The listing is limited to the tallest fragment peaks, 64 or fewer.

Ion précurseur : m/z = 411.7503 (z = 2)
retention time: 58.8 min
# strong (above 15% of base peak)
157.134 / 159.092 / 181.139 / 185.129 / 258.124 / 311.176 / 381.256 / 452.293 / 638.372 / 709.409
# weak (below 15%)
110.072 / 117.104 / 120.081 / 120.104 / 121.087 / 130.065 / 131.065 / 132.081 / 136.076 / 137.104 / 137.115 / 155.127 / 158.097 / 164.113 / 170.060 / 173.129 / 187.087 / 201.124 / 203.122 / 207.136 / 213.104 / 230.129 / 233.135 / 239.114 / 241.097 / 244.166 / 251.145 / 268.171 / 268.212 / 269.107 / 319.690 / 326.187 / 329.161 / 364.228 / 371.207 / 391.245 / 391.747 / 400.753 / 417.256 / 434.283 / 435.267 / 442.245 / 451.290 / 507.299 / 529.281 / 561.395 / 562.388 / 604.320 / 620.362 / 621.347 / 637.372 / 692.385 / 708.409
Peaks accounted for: {"181.139": "y1 +R[+6.0201]", "268.171": "y2 +S", "381.256": "y3 +L", "452.293": "y4 +A", "638.372": "y5 +W", "319.690": "y5++", "709.409": "y6 +A", "185.129": "b2 +IA", "371.207": "b3 +W", "442.245": "b4 +A", "164.113": "y1-NH3", "251.145": "y2-NH3", "364.228": "y3-NH3", "434.283": "y4-H2O", "435.267": "y4-NH3", "620.362": "y5-H2O", "621.347": "y5-NH3", "311.176": "y5-NH3++", "692.385": "y6-NH3", "157.134": "a2", "173.129": "int LS-CO", "201.124": "int LS", "230.129": "int AW-CO", "258.124": "int AW", "329.161": "int AWA", "159.092": "Imm-W"}
Match: IAWALSR[+6.0201], 0.99
Chemical formula: C32[13C]6H61N11O9
Calculated monoisotopic mass: 821.4855 Da
Precursor mass error: +0.7 ppm
Share of listed intensity explained: 84%
Bonds covered: 6 of 6
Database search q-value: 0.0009
Protein: Lactoylglutathione lyase (GLO1, Q04760)
Location: 89-95
Species: Homo sapiens
Precursor neutral mass: 821.486 Da

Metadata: Sample origin: Homo sapiens. Conditions of this sample: strain: SNU-1; material: cells; health: stomach cancer; fraction: fraction 7. Digestion was done with trypsin. Note that the data were acquired on Q Exactive with HCD fragmentation.